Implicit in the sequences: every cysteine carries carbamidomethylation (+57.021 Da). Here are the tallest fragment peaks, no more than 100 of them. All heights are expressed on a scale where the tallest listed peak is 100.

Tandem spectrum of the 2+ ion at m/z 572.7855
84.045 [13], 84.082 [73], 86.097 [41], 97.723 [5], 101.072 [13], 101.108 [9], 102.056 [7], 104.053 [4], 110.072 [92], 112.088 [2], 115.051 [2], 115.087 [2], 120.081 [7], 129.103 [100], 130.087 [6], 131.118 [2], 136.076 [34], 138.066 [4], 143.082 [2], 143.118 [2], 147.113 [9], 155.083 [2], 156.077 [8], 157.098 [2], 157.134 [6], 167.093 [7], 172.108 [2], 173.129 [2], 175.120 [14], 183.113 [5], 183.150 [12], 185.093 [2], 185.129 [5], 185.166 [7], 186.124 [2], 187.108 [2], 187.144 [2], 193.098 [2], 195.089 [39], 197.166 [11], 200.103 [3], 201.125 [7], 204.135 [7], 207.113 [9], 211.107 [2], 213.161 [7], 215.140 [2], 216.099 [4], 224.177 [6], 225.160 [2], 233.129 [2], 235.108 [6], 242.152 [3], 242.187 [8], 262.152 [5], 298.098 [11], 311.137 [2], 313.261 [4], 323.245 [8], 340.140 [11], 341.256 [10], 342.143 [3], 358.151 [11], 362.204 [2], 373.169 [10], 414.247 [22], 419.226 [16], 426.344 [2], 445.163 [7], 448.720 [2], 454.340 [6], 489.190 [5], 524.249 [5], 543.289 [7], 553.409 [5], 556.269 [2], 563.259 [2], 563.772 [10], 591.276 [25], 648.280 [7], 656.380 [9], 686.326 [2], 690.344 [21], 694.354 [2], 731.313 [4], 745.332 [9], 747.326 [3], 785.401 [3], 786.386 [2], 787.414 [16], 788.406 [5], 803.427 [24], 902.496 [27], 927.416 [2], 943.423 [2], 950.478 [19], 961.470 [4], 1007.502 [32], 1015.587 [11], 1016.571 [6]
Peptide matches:
- HGYMIEPAAR - secure, 99%
Mass error: +6.1 ppm | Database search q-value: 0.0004 | Source protein: Chitin-binding type-4 domain-containing protein (NEMVEDRAFT_v1g216683, A7SSA4) | Protein's organism: Nematostella vectensis | Observed mass: 1143.556 Da
Fragment assignments: 110.07 = H immonium, 86.10 = L/I immonium, 195.09 = b2, 136.08 = Y immonium, 1007.50 = y9, 414.25 = y4, 950.48 = y8, 787.41 = y7, 175.12 = y1, 84.05 = E-H2O immonium, 358.15 = b3, 340.14 = b3-H2O, 563.77 = precursor-H2O++, 656.38 = y6, 167.09 = a2, 102.06 = E immonium, 543.29 = y5, 489.19 = b4, 104.05 = M immonium, 731.31 = b6, 112.09 = R-NH3 immonium

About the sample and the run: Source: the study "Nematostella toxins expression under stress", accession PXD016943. Derived from Nematostella vectensis. Proteolysis was carried out with trypsin. Spectra were acquired by HCD fragmentation; the instrument was Q Exactive.